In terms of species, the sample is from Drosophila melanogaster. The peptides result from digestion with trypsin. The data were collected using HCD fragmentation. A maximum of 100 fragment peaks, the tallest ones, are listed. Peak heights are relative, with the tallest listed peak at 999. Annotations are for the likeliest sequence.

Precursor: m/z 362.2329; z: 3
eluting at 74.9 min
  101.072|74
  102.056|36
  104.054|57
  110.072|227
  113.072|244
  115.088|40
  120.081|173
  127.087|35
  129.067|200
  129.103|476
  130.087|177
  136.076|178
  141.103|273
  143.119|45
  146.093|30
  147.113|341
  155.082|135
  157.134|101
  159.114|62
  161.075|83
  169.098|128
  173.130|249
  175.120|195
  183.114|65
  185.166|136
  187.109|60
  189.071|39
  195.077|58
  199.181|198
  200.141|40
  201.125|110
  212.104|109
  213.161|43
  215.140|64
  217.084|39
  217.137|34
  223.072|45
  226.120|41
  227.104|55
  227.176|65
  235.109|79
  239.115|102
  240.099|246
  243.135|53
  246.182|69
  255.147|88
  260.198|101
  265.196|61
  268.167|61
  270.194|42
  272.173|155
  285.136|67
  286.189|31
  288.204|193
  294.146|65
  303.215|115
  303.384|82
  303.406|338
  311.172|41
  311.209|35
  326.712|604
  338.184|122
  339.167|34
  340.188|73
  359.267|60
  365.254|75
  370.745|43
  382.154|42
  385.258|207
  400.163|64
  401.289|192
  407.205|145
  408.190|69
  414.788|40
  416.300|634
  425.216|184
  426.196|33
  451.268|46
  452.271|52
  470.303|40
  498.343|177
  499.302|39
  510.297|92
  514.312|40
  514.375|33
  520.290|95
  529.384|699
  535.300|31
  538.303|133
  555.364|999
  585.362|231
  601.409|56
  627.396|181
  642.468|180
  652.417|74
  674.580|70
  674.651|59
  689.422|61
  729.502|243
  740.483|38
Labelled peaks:
147.11 y_1
303.22 y_2
416.30 y_3
529.38 y_4
265.20 y_4++
642.47 y_5
729.50 y_6
365.25 y_6++
414.79 y_7++
129.10 y_1-H2O
130.09 y_1-NH3
286.19 y_2-NH3
200.14 y_3-NH3++
470.30 y_8-NH3++
239.12 b_2-H2O
240.10 b_2-NH3
338.18 b_3-H2O
339.17 b_3-NH3
425.22 b_4-H2O
426.20 b_4-NH3
538.30 b_5-H2O
101.07 a_1
Plausible peptides:
1. QQVSLLIRK | 99%
Elemental formula: C48H89N15O13 | Theoretical neutral mass: 1083.6764 Da | Matched intensity: 31% | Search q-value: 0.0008 | Protein's organism: Drosophila melanogaster